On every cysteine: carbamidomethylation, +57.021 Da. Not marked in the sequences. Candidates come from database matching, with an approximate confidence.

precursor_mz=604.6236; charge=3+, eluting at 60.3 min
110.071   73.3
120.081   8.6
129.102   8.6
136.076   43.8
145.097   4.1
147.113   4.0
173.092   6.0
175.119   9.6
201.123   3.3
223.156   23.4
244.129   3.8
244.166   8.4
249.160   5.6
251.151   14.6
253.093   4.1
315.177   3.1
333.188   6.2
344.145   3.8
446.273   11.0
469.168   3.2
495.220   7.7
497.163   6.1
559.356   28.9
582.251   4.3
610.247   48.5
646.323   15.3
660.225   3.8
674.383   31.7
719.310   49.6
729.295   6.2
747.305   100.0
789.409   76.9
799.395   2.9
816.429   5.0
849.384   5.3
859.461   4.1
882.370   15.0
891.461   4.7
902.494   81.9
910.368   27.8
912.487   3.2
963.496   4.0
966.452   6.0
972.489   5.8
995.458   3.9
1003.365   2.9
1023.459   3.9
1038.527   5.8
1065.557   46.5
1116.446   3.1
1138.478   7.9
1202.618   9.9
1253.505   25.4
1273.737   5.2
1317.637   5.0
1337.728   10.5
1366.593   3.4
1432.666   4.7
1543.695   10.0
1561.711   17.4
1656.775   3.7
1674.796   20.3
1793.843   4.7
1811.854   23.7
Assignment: HIEDDHYIDDLLSAR
Estimated probability: 99%
Modifications: none | Error: +0.2 ppm | Bonds covered: 13 of 14 | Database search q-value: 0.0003 | Precursor neutral mass: 1810.849 Da
Assigned peaks: 110.071 is Imm-H; 136.076 is Imm-Y; 175.119 is y1; 201.123 is int LS; 223.156 is a2; 251.151 is b2; 253.093 is int DH; 315.177 is y3-H2O; 333.188 is y3; 344.145 is int IDD; 446.273 is y4; 495.220 is b4; 497.163 is int EDDH; 559.356 is y5; 582.251 is a5; 610.247 is b5; 674.383 is y6; 719.310 is a6; 729.295 is b6-H2O; 747.305 is b6; 789.409 is y7; 882.370 is a7; 902.494 is y8; 910.368 is b7; 995.458 is a8; 1023.459 is b8; 1065.557 is y9; 1138.478 is b9; 1202.618 is y10; 1253.505 is b10; 1317.637 is y11; 1366.593 is b11; 1432.666 is y12; 1543.695 is y13-H2O; 1561.711 is y13; 1656.775 is y14-H2O; 1674.796 is y14; 1811.854 is precursor
Further peaks fit a co-eluting peptide: TAAFGIPICEK, charge 2, m/z 603.81; its peaks: 147.113 is y1; 173.092 is b2; 244.129 is b3; 646.323 is y5; 816.429 is y7; 963.496 is y8

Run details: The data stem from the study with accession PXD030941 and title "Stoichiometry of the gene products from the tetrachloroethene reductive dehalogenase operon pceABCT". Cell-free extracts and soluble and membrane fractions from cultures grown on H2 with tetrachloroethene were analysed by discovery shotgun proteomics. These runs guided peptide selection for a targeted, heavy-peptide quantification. Proteolysis: trypsin. The peptides were measured on Orbitrap Exploris 480.